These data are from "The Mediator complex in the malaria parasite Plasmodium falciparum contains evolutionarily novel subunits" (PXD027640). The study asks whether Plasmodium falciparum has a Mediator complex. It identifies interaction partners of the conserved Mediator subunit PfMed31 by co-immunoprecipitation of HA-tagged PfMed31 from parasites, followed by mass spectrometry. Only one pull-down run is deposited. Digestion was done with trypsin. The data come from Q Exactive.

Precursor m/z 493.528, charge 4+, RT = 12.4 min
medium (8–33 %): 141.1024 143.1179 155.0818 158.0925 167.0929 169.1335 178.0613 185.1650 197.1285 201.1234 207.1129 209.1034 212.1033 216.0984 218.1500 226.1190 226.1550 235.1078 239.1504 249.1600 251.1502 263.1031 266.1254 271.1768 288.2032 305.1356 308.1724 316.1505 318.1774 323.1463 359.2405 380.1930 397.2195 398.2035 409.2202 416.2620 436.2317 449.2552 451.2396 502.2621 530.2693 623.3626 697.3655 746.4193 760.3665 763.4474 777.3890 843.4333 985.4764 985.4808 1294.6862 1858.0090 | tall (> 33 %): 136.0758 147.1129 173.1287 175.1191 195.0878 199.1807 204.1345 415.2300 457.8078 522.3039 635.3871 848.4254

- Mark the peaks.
  y1+ +K 147.1129, y2+ +G 204.1345, y3+ +N 318.1774, y4+ +P 415.2300, y5+ +S 502.2621, y7+ +QF 777.3890, y8+ +A 848.4254, y9+ +H 985.4808, y12+ +PVI 1294.6862, y17+ 1858.0090, y4-H2O+ 397.2195, y4-NH3+ 398.2035, y7-NH3+ 760.3665, y7-H2O++ 380.1930, a2+ 199.1807, internal-LGH 308.1724, internal-GHQ 323.1463, internal-LGHQ 436.2317, internal-GHQK 451.2396

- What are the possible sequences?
  #1 LLGHQKPVIHAQFSPNGK - firm, 99%
Probably co-isolated: VKGGGQTSQIYAIR, charge 3, m/z 493.28; its peaks: y1+ 175.1191, y2+ 288.2032, y3+ 359.2405, y4+ 522.3039, y5+ 635.3871, y6+ 763.4474, b9+ 843.4333